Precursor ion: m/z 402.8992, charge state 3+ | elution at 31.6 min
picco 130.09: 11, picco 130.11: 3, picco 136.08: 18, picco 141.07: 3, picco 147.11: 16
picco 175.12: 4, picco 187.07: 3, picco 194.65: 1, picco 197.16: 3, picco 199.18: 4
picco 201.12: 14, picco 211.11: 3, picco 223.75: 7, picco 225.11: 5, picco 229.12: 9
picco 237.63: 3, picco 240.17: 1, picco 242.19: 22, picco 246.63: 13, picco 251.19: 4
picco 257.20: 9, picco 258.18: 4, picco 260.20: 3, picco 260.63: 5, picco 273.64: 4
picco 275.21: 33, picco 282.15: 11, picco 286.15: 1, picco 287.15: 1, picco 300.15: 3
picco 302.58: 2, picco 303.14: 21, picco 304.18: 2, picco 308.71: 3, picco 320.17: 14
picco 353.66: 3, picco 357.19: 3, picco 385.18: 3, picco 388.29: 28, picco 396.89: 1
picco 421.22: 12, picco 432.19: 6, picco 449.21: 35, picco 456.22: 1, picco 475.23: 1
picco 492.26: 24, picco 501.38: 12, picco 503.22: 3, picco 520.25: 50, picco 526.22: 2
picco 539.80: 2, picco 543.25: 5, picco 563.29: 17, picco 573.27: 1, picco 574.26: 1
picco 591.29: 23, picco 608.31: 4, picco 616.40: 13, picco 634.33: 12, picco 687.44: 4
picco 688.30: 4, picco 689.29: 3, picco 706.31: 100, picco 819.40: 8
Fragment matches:
- 130.09: y1-NH3
- 136.08: imm Y
- 147.11: y1
- 187.07: internal AD
- 194.65: y3²⁺
- 201.12: internal DI-CO
- 225.11: b3²⁺
- 229.12: internal DI
- 242.19: internal IK
- 251.19: y4²⁺
- 257.20: y2-H2O
- 258.18: y2-NH3
- 260.63: b4²⁺
- 275.21: y2
- 286.15: internal RE
- 300.15: internal ADI
- 303.14: b2-NH3
- 308.71: y5²⁺
- 320.17: b2
- 353.66: b6²⁺
- 357.19: internal REA
- 388.29: y3
- 396.89: precursor-H2O³⁺
- 421.22: a3
- 432.19: b3-NH3
- 449.21: b3
- 492.26: a4
- 501.38: y4
- 503.22: b4-NH3
- 520.25: b4
- 563.29: a5
- 573.27: b5-H2O
- 574.26: b5-NH3
- 591.29: b5
- 616.40: y5
- 687.44: y6
- 688.30: b6-H2O
- 689.29: b6-NH3
- 706.31: b6
- 819.40: b7
Sequence: YREAADIIKK
Match probability: 99%
Not ruled out: -
Calculated mass: 1205.6768 Da
Precursor mass error: -0.9 ppm
Share of listed intensity explained: 85%
Protein: Ribulose bisphosphate carboxylase/oxygenase activase, chloroplastic (KK1_029791, A0A151S137)
Residues: 198-207
Order taken from the database: Y1-R2

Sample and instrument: Organism(s): Cajanus cajan. Sample details: material: leaf. enzyme=trypsin. The spectra were recorded on Q Exactive HF.